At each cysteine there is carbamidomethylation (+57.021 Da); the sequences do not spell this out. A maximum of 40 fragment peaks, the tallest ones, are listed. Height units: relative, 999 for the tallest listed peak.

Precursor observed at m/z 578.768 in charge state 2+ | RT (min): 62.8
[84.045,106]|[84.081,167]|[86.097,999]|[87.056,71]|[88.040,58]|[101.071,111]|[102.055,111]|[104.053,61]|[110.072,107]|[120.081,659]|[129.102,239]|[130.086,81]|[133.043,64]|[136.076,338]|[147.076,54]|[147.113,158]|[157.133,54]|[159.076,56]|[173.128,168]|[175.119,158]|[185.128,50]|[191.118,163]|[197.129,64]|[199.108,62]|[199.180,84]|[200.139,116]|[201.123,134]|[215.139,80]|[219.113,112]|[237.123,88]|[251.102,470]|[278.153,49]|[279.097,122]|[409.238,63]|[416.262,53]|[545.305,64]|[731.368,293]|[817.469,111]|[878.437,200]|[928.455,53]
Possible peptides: {"DYFGEELQR": 0.99}
Modified residues: none | Calculated monoisotopic mass: 1155.5197 Da | Share of listed intensity explained: 60% | Organism: Giardia intestinalis | Residues the ladder does not order: D1-Y2, G4-E5, L7-Q8
Peak labels: 84.045 is immonium E-H2O, 86.097 is immonium L/I, 88.040 is a1, 101.071 is immonium Q, 102.055 is immonium E, 120.081 is immonium F, 136.076 is immonium Y, 175.119 is y1, 251.102 is a2, 279.097 is b2, 416.262 is y3, 545.305 is y4, 731.368 is y6, 878.437 is y7

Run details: Sample from Giardia lamblia ATCC 50803. Sample conditions: material: trophozoite cells; medium: TYI-S-33; strain: WB-C6; genotype: parental, metronidazole sensitive. Protein cleavage by trypsin. Mass spectrometer Q Exactive Plus, fragmentation HCD.